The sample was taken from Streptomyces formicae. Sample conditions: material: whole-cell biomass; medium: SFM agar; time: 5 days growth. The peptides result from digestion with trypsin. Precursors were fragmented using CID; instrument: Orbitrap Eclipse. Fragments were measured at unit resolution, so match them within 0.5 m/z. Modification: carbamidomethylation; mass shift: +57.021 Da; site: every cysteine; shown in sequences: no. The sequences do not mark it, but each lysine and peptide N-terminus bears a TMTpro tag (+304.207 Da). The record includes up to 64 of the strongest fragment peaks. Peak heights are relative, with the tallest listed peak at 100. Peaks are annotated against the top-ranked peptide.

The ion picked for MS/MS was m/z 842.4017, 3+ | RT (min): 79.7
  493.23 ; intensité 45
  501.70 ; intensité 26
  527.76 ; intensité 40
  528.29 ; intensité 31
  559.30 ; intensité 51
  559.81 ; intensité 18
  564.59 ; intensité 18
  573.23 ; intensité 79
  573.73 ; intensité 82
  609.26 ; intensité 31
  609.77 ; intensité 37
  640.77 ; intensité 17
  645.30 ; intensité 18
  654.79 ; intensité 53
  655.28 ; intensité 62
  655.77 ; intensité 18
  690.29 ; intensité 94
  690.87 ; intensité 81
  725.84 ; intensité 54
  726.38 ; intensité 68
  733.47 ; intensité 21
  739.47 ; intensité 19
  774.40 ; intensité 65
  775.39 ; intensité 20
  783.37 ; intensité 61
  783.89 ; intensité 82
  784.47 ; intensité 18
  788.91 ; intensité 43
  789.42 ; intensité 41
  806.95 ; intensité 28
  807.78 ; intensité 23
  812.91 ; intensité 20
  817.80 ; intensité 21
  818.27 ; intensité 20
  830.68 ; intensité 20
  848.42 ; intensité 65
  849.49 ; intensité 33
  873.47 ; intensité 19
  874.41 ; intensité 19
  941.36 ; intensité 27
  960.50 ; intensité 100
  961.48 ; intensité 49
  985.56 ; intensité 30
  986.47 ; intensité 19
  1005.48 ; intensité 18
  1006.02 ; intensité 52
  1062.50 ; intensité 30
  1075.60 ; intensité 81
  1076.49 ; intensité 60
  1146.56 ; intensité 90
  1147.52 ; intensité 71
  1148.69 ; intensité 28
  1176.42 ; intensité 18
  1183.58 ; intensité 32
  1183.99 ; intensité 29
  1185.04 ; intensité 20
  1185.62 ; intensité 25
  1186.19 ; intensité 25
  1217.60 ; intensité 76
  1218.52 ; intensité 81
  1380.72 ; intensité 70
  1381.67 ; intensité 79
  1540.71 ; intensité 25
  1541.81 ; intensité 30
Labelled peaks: b5^2 493.23, b6^2 573.23, y11^2 609.77, y5 645.30, b7^2 654.79, y12^2 690.87, b9^2 725.84, b3 733.47, y6 774.40, y6 isotope 775.39, b10^2 783.37, b11-H2O^2 817.80, b4 848.42, b4 isotope 849.49, y7 873.47, b13^2 941.36, y8 960.50, y8 isotope 961.48, b5 985.56, b5 isotope 986.47, b14^2 1005.48, y9 1075.60, y9 isotope 1076.49, y10 1146.56, y10 isotope 1147.52, b17^2 1176.42, y11 1217.60, y12 1380.72, y13 1540.71, y13 isotope 1541.81
Rank 1: EWIDHCYAADSVEEIVER
Estimated confidence: 99%
Modifications: only the fixed ones; Share of listed intensity explained: 53%; Species: Streptomyces formicae; Measured neutral mass: 2524.183 Da; Residues the ladder does not order: E1-I3, I15-E17